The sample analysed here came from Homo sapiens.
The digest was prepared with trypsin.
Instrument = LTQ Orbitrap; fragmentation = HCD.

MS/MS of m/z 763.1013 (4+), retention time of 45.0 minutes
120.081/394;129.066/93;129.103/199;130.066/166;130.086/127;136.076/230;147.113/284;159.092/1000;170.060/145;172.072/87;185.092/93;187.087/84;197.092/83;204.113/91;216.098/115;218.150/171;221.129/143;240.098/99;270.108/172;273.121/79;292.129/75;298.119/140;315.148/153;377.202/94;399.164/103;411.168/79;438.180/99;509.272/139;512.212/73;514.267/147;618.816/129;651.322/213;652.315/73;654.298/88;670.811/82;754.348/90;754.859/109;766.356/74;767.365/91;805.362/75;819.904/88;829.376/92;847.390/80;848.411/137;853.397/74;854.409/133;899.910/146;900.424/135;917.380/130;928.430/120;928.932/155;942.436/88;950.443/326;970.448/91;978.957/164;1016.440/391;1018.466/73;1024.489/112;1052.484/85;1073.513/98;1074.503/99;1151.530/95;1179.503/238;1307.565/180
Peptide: no reliable match
Neutral mass: 3048.376 Da